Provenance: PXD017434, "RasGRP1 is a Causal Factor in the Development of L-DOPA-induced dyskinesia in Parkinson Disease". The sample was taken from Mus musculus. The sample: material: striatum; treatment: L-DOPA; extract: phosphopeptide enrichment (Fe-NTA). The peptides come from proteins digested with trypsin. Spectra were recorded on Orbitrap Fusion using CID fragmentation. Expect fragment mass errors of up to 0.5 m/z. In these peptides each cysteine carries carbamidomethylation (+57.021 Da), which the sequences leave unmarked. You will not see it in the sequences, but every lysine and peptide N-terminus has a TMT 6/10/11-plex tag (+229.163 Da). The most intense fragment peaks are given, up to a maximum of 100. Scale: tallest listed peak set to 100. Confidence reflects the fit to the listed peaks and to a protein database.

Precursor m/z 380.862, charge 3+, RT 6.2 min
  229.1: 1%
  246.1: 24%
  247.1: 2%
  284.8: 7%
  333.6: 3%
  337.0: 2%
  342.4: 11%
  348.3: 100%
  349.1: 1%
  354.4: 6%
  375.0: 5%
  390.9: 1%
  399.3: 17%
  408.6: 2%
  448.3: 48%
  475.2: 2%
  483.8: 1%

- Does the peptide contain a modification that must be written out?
  Yes. Modification entry: phosphorylation on T3.

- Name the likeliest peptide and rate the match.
  RVT(ph)NDAR
Probability: 0.98

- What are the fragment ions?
  246.1  y2
284.8  b3-H3PO4++
333.6  b3++
348.3  p-H3PO4+++
375.0  p-H2O+++
399.3  b5-H3PO4++
448.3  b5++

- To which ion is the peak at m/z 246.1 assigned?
  The ion observed at m/z 246.1 is y2. It represents the last 2 residues (AR), charge 1+.